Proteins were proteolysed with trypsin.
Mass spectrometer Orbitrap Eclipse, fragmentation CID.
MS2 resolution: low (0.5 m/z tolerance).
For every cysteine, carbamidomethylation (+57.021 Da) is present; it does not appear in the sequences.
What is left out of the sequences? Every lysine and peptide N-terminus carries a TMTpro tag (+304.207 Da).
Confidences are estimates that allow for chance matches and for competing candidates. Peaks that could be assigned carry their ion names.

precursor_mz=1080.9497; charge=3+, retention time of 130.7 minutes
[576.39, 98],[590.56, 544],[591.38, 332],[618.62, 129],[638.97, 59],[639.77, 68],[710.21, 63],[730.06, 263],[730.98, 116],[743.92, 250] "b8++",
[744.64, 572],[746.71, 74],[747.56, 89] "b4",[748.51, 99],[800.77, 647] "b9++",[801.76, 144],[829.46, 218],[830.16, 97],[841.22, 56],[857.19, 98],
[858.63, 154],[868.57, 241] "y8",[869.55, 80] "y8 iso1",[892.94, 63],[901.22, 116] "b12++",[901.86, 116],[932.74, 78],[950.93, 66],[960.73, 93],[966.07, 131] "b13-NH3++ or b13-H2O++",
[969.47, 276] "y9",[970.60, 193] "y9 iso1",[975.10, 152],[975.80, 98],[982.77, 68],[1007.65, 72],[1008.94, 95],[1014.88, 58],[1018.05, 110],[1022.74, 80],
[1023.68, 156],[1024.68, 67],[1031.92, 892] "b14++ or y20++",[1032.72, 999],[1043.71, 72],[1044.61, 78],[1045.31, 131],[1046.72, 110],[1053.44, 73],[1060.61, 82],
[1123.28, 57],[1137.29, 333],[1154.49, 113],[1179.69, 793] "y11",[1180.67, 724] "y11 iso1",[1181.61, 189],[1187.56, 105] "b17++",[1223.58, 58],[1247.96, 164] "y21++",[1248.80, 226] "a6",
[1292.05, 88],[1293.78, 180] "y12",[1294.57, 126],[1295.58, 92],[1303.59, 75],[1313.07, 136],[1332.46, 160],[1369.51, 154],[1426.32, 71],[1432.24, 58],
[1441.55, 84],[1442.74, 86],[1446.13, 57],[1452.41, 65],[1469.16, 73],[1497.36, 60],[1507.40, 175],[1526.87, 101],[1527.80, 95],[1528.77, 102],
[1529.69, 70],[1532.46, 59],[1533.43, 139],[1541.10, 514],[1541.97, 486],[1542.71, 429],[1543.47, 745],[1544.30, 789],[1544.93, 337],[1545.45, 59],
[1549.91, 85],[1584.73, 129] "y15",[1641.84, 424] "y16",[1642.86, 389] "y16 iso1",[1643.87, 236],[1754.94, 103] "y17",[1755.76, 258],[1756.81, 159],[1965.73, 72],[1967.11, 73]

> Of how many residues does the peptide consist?
The peptide is 25 residues long.

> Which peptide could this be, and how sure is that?
SLIEKPPILGGSFNPITGTMLSGFR
Chance of being right: 0.99

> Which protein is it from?
Mediator of RNA polymerase II transcription subunit 19 (Med19, Q8C1S0), residues 129 to 153.